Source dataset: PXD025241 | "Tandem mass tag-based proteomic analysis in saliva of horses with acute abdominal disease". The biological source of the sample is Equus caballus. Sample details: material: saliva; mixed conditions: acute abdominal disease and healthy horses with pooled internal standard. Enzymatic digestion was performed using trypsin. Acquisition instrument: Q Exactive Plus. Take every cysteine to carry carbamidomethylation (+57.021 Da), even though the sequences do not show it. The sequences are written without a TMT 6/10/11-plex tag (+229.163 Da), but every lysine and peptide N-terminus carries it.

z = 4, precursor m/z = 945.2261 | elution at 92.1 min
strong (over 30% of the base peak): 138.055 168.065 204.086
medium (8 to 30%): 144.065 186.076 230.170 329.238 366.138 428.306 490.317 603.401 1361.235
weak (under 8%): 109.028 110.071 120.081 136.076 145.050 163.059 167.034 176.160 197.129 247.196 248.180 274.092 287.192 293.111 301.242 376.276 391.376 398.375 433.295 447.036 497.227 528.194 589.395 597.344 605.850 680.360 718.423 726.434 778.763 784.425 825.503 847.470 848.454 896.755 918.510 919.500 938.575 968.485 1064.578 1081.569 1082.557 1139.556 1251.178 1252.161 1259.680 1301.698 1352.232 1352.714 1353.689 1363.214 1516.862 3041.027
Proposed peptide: no confident match
Precursor neutral mass: 3776.875 Da